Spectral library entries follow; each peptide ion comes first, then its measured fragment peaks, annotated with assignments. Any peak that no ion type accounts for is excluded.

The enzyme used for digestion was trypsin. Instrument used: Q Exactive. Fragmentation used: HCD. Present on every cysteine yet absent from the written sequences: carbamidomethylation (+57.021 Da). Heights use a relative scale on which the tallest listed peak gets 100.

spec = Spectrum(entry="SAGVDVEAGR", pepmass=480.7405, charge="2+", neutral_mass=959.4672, mz=np.array([646.314,131.081,216.098,159.076,129.102,802.405,531.288,432.219,72.082,287.171,303.177,175.119,272.124,157.097,745.381,315.166,88.040,232.139]), rel=np.array([100.00,83.11,59.96,55.96,55.71,53.56,31.96,29.05,28.71,25.66,15.34,13.92,11.30,10.23,8.07,6.45,6.20,5.83]), ion=["y6","a2","b3","b2","internal GV-CO","y8","y5","y4","immonium V","a4","y3","y1","internal GVD","internal GV","y7","b4","immonium D","y2"])
Certainty: 99%

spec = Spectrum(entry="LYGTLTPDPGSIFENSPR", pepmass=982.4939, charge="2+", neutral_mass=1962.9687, mz=np.array([1315.628,1103.548,1416.677,631.345,417.213,435.224,658.317,708.842,249.160,473.242,277.155,649.356,552.278,1529.759,749.357,530.297,304.129,373.208,520.315,355.198,1218.574,973.487,136.076,215.139,334.176,621.360,322.140,390.200,862.443,548.308,407.229]), rel=np.array([100.00,72.02,27.05,16.85,13.22,10.29,10.03,9.48,9.30,8.03,7.60,7.60,7.49,7.28,7.17,6.92,6.72,6.41,6.12,5.37,5.14,5.01,5.00,4.88,4.74,4.40,4.39,4.12,4.00,3.93,3.90]), ion=["y12","y10","y13","b6-H2O","b4-H2O","b4","y12++","y13++","a2","y4","b2","b6","y10++","y14","y6","b5-H2O","internal YGT-H2O","internal GTLT","a5","internal PGSI","y11","precursor-H2O++","immonium Y","internal TL","b3","a6","internal YGT","internal IFE","y7","b5","a4"])
Certainty: 99%

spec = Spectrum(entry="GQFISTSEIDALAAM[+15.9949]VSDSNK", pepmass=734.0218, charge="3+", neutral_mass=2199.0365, mz=np.array([186.087,938.424,867.387,333.155,550.246,796.350,649.315,169.061,1237.572,874.424,803.390,1051.510,348.189,463.214,1149.543,446.241,261.158,1122.547,418.245,732.352,1350.661,1078.510,405.162,987.513,1131.524,1173.573,300.155]), rel=np.array([100.00,79.79,69.48,69.19,50.05,40.26,39.79,32.81,29.54,25.20,23.65,22.47,19.89,17.97,17.47,16.69,13.27,13.23,10.41,10.38,10.18,8.91,8.11,7.73,7.17,6.99,6.82]), ion=["b2","y9","y8","b3","y5","y7","y6","b2-NH3","y12","y9-CH4SO","y8-CH4SO","y10","y3","y4","b11","b4","y2","y11","a4","y7-CH4SO","y13","b10","internal STSE","y10-CH4SO","b11-H2O","y12-CH4SO","internal IDA"])
Certainty: 99%

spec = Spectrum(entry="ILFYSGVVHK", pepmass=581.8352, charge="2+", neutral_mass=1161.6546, mz=np.array([86.097,199.180,936.488,227.175,789.426,120.081,626.360,284.172,233.164,129.102,157.097,383.239,266.161,1049.572,136.076,374.242,261.159,147.112,539.332,918.476,199.144,110.072,171.149,84.081]), rel=np.array([100.00,65.67,57.28,44.17,27.93,27.17,25.71,20.75,14.03,12.24,11.46,7.77,7.63,7.62,7.60,6.41,6.09,6.06,5.98,5.89,5.26,5.26,4.83,4.68]), ion=["immonium L/I","a2","y8","b2","y7","immonium F","y6","y2","internal LF-CO","y1-H2O","internal GV","y3","y2-H2O","y9","immonium Y","b3","internal LF","y1","y5","y8-H2O","internal VV","immonium H","internal VV-CO","immonium K-NH3"])
Certainty: 99%

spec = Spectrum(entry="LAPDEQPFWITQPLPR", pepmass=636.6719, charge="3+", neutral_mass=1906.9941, mz=np.array([482.309,711.415,282.181,159.092,470.188,824.501,175.119,1010.579,157.134,610.368,272.173,185.128,714.308,654.304]), rel=np.array([100.00,69.82,53.85,43.96,36.50,31.06,29.37,27.42,22.88,21.55,20.50,20.17,16.90,15.40]), ion=["y4","y6","b3","immonium W","internal PDEQ","y7","y1","y8","a2","y5","y2","b2","internal PDEQPF","b6"])
Certainty: 99%

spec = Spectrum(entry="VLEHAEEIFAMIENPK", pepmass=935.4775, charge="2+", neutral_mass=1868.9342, mz=np.array([764.877,244.165,1391.687,1320.653,679.344,949.483,808.384,550.300,903.454,921.470,479.267,358.209,802.412,1139.578,1062.564,926.470,1191.603]), rel=np.array([100.00,89.15,73.25,69.23,66.96,58.80,58.39,57.89,52.60,47.45,46.99,46.10,42.59,41.73,36.58,33.27,33.11]), ion=["y13++","y2","y12","y11","b6","y8","b7","b5","b8-H2O","b8","b4","y3","y7","b10","y9","precursor-H2O++","y10"])
Certainty: 99%